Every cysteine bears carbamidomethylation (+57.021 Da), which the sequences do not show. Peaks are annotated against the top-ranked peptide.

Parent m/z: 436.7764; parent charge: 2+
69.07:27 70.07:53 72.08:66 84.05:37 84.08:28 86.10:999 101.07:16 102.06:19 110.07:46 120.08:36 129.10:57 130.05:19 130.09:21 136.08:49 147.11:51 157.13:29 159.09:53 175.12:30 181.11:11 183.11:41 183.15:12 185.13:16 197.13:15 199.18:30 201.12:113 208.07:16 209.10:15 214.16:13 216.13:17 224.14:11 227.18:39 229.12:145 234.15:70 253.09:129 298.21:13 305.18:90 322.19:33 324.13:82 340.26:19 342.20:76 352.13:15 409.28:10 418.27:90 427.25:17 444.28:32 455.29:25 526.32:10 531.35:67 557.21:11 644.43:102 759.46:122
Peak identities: 147.11 -> y1, 234.15 -> y2, 305.18 -> y3, 418.27 -> y4, 531.35 -> y5, 644.43 -> y6, 759.46 -> y7, 229.12 -> b2, 342.20 -> b3, 455.29 -> b4, 129.10 -> y1-H2O, 130.09 -> y1-NH3, 216.13 -> y2-H2O, 201.12 -> a2, 157.13 -> LA-CO internal, 185.13 -> LA internal, 199.18 -> LL-CO internal, 227.18 -> LL internal, 298.21 -> LLA internal, 340.26 -> LLL internal, 84.08 -> imm K-NH3, 86.10 -> imm L/I
Interpretation: IDLLLASK - very likely, 90%
Modified residues: none | Monoisotopic mass: 871.5379 Da | Intensity explained: 71% | Backbone bonds with an ion: 7 of 7

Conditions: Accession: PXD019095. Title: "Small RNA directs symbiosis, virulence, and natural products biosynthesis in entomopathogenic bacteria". Sample from Photorhabdus laumondii. The enzyme used for digestion was trypsin. Note that the instrument was Q Exactive.